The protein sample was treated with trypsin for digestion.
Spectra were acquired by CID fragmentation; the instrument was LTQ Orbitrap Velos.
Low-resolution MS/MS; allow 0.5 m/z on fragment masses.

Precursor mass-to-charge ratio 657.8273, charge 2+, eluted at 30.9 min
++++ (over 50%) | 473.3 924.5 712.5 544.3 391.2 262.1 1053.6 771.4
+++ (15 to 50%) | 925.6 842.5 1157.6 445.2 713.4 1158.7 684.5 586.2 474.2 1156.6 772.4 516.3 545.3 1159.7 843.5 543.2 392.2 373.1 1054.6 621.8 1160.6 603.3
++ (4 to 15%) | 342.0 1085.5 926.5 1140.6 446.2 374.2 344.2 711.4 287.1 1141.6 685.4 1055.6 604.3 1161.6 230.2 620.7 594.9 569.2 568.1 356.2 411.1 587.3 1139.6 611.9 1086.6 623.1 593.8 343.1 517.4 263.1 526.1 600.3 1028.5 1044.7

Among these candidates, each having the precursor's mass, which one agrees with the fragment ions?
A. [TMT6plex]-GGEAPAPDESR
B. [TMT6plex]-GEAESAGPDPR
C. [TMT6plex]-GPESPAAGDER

Candidate A, [TMT6plex]-GGEAPAPDESR. Ion types: b and y; matched: 14 for A, 4 for B and 4 for C.

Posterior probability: 0.99
Interpreted peaks: 262.1: y2, 344.2: b2, 373.1: y3-18, 391.2: y3, 392.2: y3 iso1, 445.2: a3, 473.3: b3, 474.2: b3 iso1, 516.3: a4, 544.3: b4, 545.3: b4 iso1, 603.3: y5, 604.3: y5 iso1, 712.5: b6, 713.4: b6 iso1, 771.4: y7, 772.4: y7 iso1, 842.5: y8, 843.5: y8 iso1, 924.5: b8, 925.6: b8 iso1, 1028.5: y10, 1053.6: b9, 1054.6: b9 iso1, 1140.6: b10, 1141.6: b10 iso1